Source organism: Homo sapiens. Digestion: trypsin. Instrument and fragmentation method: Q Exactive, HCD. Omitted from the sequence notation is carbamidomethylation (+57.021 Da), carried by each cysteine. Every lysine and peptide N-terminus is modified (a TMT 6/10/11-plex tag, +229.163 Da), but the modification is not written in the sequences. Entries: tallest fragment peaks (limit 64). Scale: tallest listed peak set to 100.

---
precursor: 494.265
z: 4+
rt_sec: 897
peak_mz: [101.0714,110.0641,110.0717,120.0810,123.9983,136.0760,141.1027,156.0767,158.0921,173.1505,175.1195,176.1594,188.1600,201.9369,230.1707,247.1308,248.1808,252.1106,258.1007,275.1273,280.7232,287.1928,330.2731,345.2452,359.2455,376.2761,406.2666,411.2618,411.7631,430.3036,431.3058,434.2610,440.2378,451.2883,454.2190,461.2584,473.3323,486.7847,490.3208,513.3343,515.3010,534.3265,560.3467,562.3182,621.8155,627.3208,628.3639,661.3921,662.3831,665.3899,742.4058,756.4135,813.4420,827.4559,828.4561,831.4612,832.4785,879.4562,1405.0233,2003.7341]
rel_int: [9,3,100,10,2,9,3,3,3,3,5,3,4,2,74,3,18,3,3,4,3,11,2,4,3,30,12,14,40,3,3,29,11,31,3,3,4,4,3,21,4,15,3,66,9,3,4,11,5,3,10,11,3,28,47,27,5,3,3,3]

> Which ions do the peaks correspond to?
{"101.0714": "Q immonium", "110.0717": "H immonium", "120.0810": "F immonium", "230.1707": "intact tag", "247.1308": "internal HH-CO", "252.1106": "internal HN", "275.1273": "internal HH", "287.1928": "b1", "359.2455": "y1-NH3", "376.2761": "y1", "406.2666": "a2", "434.2610": "b2", "440.2378": "y5(2+)", "513.3343": "y2", "534.3265": "a3", "562.3182": "b3", "621.8155": "y8(2+)", "628.3639": "y3", "661.3921": "b4", "742.4058": "y4", "879.4562": "y5"}

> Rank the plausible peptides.
GFQVAPEHHNDHK
ID confidence: 99%
Other contenders: -

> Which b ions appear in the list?
b1, b2, b3 and b4.